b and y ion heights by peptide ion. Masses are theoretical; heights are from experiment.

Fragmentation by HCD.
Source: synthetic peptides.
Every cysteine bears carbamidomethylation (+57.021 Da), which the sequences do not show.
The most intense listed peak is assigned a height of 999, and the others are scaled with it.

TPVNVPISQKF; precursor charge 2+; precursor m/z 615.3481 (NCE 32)
719.409 999 "y6+"
511.287 440 "b5+"
412.219 400 "b4+"
294.181 310 "y2+"
932.520 290 "y8+"
509.272 250 "y4+"
199.108 240 "b2+"
298.176 190 "b3+"
1031.588 170 "y9+"
818.477 160 "y7+"
166.086 140 "y1+"
564.824 140 "y10++"
721.424 70 "b7+"
608.340 60 "b6+"
422.240 50 "y3+"
936.515 50 "b9+"
622.356 40 "y5+"
808.456 40 "b8+"
360.208 20 "y6++"
1128.641 20 "y10+"

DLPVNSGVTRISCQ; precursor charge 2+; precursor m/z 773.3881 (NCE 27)
659.333 999 "y12++"
1121.537 310 "y10+"
1007.494 200 "y9+"
920.462 150 "y8+"
764.372 140 "y6+"
147.076 100 "y1+"
326.171 90 "b3+"
1317.658 90 "y12+"
307.107 70 "y2+"
1220.605 60 "y11+"
229.118 50 "b2+"
663.324 40 "y5+"
863.440 40 "y7+"
1152.637 40 "b11+"
394.139 30 "y3+"
1239.669 30 "b12+"
425.239 20 "b4+"
561.272 20 "y10++"
1039.553 20 "b10+"
1399.700 20 "b13+"
539.282 10 "b5+"
610.806 10 "y11++"

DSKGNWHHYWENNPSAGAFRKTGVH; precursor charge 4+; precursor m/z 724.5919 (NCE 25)
855.735 999 "y22+++"
156.077 928 "y1+"
885.937 785 "y16++"
691.001 714 "y18+++"
563.247 642 "b9++"
481.715 571 "b8++"
614.333 571 "y12++"
792.898 428 "y15++"
834.851 428 "b13++"
914.097 428 "b24+++"
967.469 428 "y17++"
728.376 357 "y14++"
825.364 357 "b7+"
656.286 214 "b10++"
736.688 214 "y19+++"
645.315 143 "y17+++"
671.355 143 "y13++"
777.829 143 "b12++"
836.728 143 "y21+++"
898.434 143 "y23+++"
331.161 71 "b3+"
798.714 71 "y20+++"
828.384 71 "b21+++"
962.423 71 "b8+"

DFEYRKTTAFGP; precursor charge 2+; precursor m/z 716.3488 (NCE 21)
658.835 999 "y11++"
630.306 400 "b10++"
520.780 210 "y9++"
173.092 170 "y2+"
320.160 120 "y3+"
392.145 100 "b3+"
1112.537 100 "b9+"
116.071 90 "y1+"
263.103 80 "b2+"
585.301 70 "y10++"
1259.605 70 "b10+"
556.772 40 "b9++"
492.245 30 "y5+"

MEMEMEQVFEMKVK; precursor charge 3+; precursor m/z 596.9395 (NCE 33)
261.090 999 "b2+"
781.428 719 "y6+"
880.496 310 "y7+"
634.359 280 "y5+"
505.317 260 "y4+"
521.173 230 "b4+"
764.864 230 "y12++"
392.131 190 "b3+"
147.113 170 "y1+"
1008.555 160 "y8+"
1137.597 160 "y9+"
374.276 140 "y3+"
246.181 130 "y2+"
634.823 130 "y10++"
1268.638 110 "y10+"
652.214 100 "b5+"
699.344 100 "y11++"
391.217 90 "y6++"
829.385 80 "y13++"
781.257 70 "b6+"
569.302 50 "y9++"
909.315 50 "b7+"
1397.680 40 "y11+"
440.752 20 "y7++"
504.781 20 "y8++"

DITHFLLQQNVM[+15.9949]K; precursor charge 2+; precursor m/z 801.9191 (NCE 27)
637.340 999 "y10++"
467.225 932 "b4+"
727.377 932 "b6+"
989.545 932 "y8+"
614.293 899 "b5+"
294.148 833 "y2+"
687.864 799 "y11++"
876.461 799 "y7+"
1309.690 599 "b11+"
840.461 566 "b7+"
1136.613 566 "y9+"
635.318 533 "y5+"
147.113 500 "y1+"
763.377 466 "y6+"
1096.579 466 "b9+"
1273.672 466 "y10+"
968.520 366 "b8+"
507.260 233 "y4+"
229.118 200 "b2+"

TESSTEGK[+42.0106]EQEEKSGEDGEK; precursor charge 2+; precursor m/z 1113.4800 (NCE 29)
998.435 999 "y18++"
333.177 619 "y3+"
721.300 420 "y7+"
954.919 350 "y17++"
1591.708 330 "y14+"
796.358 290 "y14++"
1364.581 290 "y12+"
1107.480 280 "y10+"
849.395 240 "y8+"
1235.539 240 "y11+"
978.437 230 "y9+"
448.204 220 "y4+"
911.403 210 "y16++"
231.098 200 "b2+"
634.268 170 "y6+"
1592.692 170 "b14+"
1893.783 170 "b17+"
318.130 140 "b3+"
147.113 90 "y1+"
635.252 80 "b6+"
860.879 80 "y15++"
862.379 80 "b8+"
1119.480 50 "b10+"

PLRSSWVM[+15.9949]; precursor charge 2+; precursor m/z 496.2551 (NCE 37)
166.053 999 "y1+"
727.389 869 "b6+"
541.309 230 "b5+"
826.457 210 "b7+"
265.122 170 "y2+"
364.198 120 "b6++"
367.245 90 "b3+"
894.450 40 "y7+"
211.144 30 "b2+"
454.277 30 "b4+"
781.366 30 "y6+"
271.158 10 "b5++"

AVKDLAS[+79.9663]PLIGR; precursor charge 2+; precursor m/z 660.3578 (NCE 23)
575.305 999 "y10++"
555.361 679 "y5+"
232.140 450 "y2+"
1021.508 450 "y9+"
722.360 300 "y6+"
793.397 300 "y7+"
598.356 290 "b6+"
527.319 280 "b5+"
1088.575 220 "b10+"
414.235 210 "b4+"
906.481 190 "y8+"
345.224 110 "y3+"
299.208 90 "b3+"
1149.603 90 "y10+"
175.119 70 "y1+"
171.113 60 "b2+"
624.839 60 "y11++"
765.354 60 "b7+"
975.491 40 "b9+"
1145.597 40 "b11+"

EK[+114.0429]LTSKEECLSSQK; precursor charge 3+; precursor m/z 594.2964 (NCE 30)
705.351 999 "y12++"
648.809 619 "y11++"
598.285 270 "y10++"
449.235 250 "y4+"
722.350 250 "y6+"
980.435 210 "y8+"
851.393 200 "y7+"
562.320 160 "y5+"
147.113 150 "y1+"
372.188 120 "b2+"
554.769 110 "y9++"
362.203 100 "y3+"
485.272 80 "b3+"
361.679 40 "y6++"
826.420 40 "y13++"
930.489 40 "b7+"
275.171 30 "y2+"
530.269 30 "b8++"
673.352 30 "b5+"
243.140 20 "b3++"

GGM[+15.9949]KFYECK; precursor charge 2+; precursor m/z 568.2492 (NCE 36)
307.143 999 "y2+"
746.318 679 "y5+"
599.249 440 "y4+"
147.113 290 "y1+"
874.413 260 "y6+"
436.186 230 "y3+"
262.086 190 "b3+"
437.710 110 "y6++"
537.249 100 "b5+"
700.312 90 "b6+"
829.355 70 "b7+"
390.181 60 "b4+"
511.228 40 "y7++"
115.050 30 "b2+"
539.738 20 "y8++"
989.386 10 "b8+"

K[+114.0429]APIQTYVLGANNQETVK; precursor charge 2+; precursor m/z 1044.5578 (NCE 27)
960.474 999 "y9+"
1073.559 729 "y10+"
887.970 649 "y16++"
314.182 579 "b2+"
1172.627 509 "y11+"
1774.933 440 "y16+"
1436.738 380 "y13+"
1335.690 360 "y12+"
524.319 310 "b4+"
1015.557 270 "b8+"
1128.641 250 "b9+"
832.416 240 "y7+"
1564.797 240 "y14+"
903.453 190 "y8+"
652.378 180 "b5+"
916.489 140 "b7+"
753.425 130 "b6+"
347.229 120 "y3+"
718.373 70 "y6+"
476.271 60 "y4+"
147.113 50 "y1+"
1256.700 50 "b11+"
246.181 40 "y2+"
923.489 40 "y17++"

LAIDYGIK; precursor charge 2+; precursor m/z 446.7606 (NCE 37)
480.282 999 "y4+"
317.218 629 "y3+"
147.113 619 "y1+"
185.128 549 "b2+"
595.309 529 "y5+"
708.393 380 "y6+"
779.430 370 "y7+"
260.197 340 "y2+"
633.324 20 "b6+"
413.239 10 "b4+"